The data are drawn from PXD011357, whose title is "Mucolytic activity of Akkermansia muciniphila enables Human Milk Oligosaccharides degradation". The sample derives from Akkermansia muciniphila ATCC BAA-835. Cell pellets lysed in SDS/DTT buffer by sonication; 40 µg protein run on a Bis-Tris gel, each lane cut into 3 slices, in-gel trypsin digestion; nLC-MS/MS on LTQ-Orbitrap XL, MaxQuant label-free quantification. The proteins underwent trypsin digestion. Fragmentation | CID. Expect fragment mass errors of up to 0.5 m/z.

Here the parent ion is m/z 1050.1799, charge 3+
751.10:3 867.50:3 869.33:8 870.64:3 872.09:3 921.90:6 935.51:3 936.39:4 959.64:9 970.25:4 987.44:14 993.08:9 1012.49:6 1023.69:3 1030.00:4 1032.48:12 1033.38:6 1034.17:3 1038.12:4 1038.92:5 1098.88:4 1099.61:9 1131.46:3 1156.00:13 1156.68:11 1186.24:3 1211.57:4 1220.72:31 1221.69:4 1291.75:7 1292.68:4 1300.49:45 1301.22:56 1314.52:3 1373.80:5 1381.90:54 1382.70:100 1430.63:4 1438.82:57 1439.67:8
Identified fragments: y7 at 869.33 | y13^2 at 751.10 | y15^2 +EL at 872.09 | y20^2 at 1156.00 | y21^2 +E at 1220.72 | y22^2 +C(+57.02) at 1300.49 | y23^2 +Y at 1381.90 | y24^2 +L at 1438.82 | y24^3 at 959.64
Possible sequences:
1. NGTLYC(+57.02)ENVNLQELADKESTPLYVYSK 0.99
Precursor mass error: +3.4 ppm; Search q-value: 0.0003; From protein: Diaminopimelate decarboxylase (lysA, B2UQ22); Location: 8-34; Species: Akkermansia muciniphila; Neutral mass: 3147.518 Da